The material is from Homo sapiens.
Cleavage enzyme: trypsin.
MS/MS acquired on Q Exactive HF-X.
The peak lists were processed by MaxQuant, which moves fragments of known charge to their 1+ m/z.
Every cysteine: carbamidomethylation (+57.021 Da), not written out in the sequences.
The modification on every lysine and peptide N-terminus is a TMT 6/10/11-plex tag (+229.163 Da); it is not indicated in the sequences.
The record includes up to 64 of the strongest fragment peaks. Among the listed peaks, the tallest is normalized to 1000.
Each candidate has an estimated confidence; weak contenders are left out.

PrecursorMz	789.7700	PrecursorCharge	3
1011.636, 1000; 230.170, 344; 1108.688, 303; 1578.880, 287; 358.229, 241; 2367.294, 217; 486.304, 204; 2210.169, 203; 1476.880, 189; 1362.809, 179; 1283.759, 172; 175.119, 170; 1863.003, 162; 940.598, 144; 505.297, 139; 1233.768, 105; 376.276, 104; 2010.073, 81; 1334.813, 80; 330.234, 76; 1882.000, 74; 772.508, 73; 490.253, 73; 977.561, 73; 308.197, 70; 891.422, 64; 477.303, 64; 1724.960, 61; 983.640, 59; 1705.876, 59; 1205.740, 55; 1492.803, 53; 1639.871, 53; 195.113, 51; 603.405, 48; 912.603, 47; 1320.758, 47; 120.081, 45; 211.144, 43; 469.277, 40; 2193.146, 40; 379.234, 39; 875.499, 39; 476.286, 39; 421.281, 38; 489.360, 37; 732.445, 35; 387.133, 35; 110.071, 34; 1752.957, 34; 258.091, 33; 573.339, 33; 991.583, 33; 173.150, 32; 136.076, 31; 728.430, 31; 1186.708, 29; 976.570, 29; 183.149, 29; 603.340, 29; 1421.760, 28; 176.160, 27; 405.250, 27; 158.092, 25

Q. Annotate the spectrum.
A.
y1	175.119
y4	486.304
y6	728.430
y7	875.499
y10	1476.880
y13	1863.003
y14	2010.073
b1	358.229
b2	505.297
b5	891.422
b8	1492.803
b9	1639.871
b10	1752.957
b11	1882.000
y1-NH3	158.092
y4-NH3	469.277
y9-NH3	1362.809
a1	330.234
a2	477.303
a10	1724.960
prec	2367.294
internal-PCE	387.133
internal-PFKFLE	991.583
imm. F	120.081
whole tag	230.170

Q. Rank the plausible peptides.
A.
* QFPCEPFKFLEPTLR	0.99

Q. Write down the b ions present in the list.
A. b1, b2, b5, b8, b9, b10 and b11.

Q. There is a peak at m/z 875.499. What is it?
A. The peak at m/z 875.499 is assigned to y7, which represents the last 7 residues (FLEPTLR), charge 1+.

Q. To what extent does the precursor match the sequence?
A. Expected m/z 789.7694; deviation +0.8 ppm.